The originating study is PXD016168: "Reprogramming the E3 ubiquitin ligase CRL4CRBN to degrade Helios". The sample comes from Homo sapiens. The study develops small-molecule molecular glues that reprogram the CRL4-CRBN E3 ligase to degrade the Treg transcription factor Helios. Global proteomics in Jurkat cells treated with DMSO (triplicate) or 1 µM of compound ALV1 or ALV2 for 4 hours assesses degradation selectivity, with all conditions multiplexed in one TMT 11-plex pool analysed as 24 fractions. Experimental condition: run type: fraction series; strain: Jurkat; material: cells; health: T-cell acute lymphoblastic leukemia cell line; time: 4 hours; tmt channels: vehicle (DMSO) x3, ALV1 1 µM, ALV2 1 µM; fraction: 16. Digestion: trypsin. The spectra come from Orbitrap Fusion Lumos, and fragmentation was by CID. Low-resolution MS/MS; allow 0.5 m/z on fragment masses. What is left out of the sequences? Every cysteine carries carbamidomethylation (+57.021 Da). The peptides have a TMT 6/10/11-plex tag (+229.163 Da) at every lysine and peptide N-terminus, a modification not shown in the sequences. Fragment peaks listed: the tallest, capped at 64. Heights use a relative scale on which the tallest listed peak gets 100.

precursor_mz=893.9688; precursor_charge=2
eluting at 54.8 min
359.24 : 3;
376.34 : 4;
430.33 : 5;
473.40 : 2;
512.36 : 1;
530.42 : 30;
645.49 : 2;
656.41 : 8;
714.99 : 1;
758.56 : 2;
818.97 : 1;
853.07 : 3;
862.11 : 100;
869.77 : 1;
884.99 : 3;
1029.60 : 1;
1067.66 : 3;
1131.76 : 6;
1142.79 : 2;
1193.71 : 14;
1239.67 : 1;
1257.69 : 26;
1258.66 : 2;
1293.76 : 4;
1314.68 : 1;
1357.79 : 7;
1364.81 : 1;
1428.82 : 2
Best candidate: EAPEPM(ox)ELDGPK (prob. 0.99)
Calculated monoisotopic mass: 1785.9224 Da | Mass error: +0.3 ppm | Bond coverage: 8 of 11 | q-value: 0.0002 | Taxon: Homo sapiens | Precursor neutral mass: 1785.923 Da | Residues whose order the peaks leave open: P3-E4, P5-E7
Annotation: 376.34 y1+; 473.40 y2+; 530.42 y3+; 645.49 y4+; 758.56 y5+; 1131.76 y8+; 1357.79 y10+; 1428.82 y11+; 430.33 b2+; 656.41 b4+; 1029.60 b7+; 1257.69 b9+; 1314.68 b10+; 1239.67 b9-H2O+; 884.99 precursor-H2O++; 1258.66 b9+ isotope